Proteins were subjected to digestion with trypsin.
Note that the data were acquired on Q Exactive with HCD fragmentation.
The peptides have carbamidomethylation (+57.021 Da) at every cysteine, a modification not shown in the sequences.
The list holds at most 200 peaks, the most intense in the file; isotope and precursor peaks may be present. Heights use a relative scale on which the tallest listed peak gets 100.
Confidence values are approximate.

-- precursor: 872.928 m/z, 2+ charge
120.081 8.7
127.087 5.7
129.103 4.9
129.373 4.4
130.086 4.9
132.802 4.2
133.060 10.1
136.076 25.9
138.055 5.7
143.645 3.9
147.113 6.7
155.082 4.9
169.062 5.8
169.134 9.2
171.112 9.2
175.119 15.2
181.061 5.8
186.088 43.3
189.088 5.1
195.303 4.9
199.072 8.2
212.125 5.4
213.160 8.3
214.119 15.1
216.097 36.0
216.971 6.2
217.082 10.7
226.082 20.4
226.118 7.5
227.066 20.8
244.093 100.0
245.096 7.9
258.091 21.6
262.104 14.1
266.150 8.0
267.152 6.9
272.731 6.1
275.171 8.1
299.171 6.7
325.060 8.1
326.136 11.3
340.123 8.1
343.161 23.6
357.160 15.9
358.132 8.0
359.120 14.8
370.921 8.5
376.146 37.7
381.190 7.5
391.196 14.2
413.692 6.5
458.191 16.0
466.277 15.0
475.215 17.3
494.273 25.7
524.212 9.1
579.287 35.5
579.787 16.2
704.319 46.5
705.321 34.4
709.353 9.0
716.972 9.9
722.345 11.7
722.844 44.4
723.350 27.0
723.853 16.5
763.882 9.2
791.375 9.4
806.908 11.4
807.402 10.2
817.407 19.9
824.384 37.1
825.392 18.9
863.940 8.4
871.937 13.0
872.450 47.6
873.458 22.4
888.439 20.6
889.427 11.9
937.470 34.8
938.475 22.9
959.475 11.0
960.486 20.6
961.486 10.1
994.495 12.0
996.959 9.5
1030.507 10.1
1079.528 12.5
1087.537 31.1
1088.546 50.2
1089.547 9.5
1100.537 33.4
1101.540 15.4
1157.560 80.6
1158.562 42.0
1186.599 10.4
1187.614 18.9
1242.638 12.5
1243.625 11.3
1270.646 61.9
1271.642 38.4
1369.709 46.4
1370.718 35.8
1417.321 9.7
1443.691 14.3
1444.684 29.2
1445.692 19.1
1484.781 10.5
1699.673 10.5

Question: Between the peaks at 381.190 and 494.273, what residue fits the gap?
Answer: Spacing 113.083 -> leucine or isoleucine (L/I), residue mass 113.084.

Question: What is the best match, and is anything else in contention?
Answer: VGSHITGGDIYGIVNEN
Match confidence: confident, 99%

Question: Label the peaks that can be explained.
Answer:
129.10 → a2
133.06 → y1
136.08 → imm Y
171.11 → internal GI
213.16 → internal IV
214.12 → internal VN
216.10 → internal TGG
226.12 → b3-H2O
244.09 → y2-H2O
245.10 → y2-H2O M+1
262.10 → y2
343.16 → internal VNE
358.13 → y3-H2O
359.12 → y3-NH3
376.15 → y3
381.19 → b4
458.19 → y4-NH3
466.28 → a5
475.22 → y4
494.27 → b5
579.29 → b12(2+)
579.79 → b12(2+) M+1
709.35 → b8
806.91 → b16(2+)
824.38 → b9
825.39 → b9 M+1
937.47 → b10
938.48 → b10 M+1
1100.54 → b11
1101.54 → b11 M+1
1157.56 → b12
1158.56 → b12 M+1
1270.65 → b13
1271.64 → b13 M+1
1369.71 → b14
1370.72 → b14 M+1

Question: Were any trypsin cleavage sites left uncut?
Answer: Missed sites: 0.

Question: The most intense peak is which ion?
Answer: The signal at m/z 244.093 corresponds to y2-H2O, namely the last 2 residues (EN), charge 1+ after loss of water.

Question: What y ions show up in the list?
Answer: y1, y2, y3 and y4.

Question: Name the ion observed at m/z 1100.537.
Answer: That peak, m/z 1100.537, is b11: the first 11 residues (VGSHITGGDIY), charge 1+.